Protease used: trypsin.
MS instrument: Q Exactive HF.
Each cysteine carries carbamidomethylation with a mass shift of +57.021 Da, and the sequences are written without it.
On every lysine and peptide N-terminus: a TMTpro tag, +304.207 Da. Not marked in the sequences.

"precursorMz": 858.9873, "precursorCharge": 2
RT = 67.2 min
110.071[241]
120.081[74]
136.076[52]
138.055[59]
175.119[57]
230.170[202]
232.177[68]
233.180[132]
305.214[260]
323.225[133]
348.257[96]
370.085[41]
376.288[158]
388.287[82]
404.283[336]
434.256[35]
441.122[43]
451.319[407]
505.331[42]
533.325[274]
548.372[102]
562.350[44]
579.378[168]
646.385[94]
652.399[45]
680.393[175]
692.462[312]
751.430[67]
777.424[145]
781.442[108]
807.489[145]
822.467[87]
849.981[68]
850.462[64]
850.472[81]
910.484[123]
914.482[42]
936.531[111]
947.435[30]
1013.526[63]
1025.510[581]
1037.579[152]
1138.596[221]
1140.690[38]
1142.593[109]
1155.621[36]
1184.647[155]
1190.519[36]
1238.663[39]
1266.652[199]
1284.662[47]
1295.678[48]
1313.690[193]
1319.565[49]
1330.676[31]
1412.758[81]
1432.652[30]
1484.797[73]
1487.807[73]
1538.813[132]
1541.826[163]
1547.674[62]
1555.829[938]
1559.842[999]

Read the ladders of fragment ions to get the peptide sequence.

The precursor appears at m/z 858.9873 with charge 2+; its neutral mass is 1715.960 Da.

y series (read from the C-terminus; start 19.018, water plus a proton):
y1 451.319: +432.301 = K(+304.21)
y2 579.378: +128.059 = Q
y3 692.462: +113.084 = L/I
y4 807.489: +115.027 = D
y5 936.531: +129.042 = E
y6 1037.579: +101.048 = T
y7 1184.647: +147.068 = F
y8 1313.690: +129.043 = E
Last y -> MH+ (whole peptide): 403.28 = V with the terminal +304.21

The b series goes from the N-terminus, and its starting value is a proton (1.007):
b1 404.283: +403.276 = V with the terminal +304.21
b2 533.325: +129.042 = E
b3 680.393: +147.068 = F
b4 781.442: +101.049 = T
b5 910.484: +129.042 = E
b6 1025.510: +115.026 = D
b7 1138.596: +113.086 = L/I
b8 1266.652: +128.056 = Q
Remainder from the last b ion to MH+ minus water: 432.30 = K(+304.21)

Peptide matched to the spectrum: VEFTEDLQK, computed mass 1715.959 Da. The ladders do not distinguish L from I.

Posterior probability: 99%
Peak labels:
m/z 120.081: imm F
m/z 305.214: cleaved tag
m/z 376.288: a1
m/z 404.283: b1
m/z 451.319: y1
m/z 505.331: a2
m/z 533.325: b2
m/z 562.350: y2-NH3
m/z 579.378: y2
m/z 652.399: a3
m/z 680.393: b3
m/z 692.462: y3
m/z 781.442: b4
m/z 807.489: y4
m/z 849.981: p-H2O 2+
m/z 850.472: p-NH3 2+
m/z 910.484: b5
m/z 936.531: y5
m/z 1025.510: b6
m/z 1037.579: y6
m/z 1138.596: b7
m/z 1184.647: y7
m/z 1238.663: a8
m/z 1266.652: b8
m/z 1295.678: y8-H2O
m/z 1313.690: y8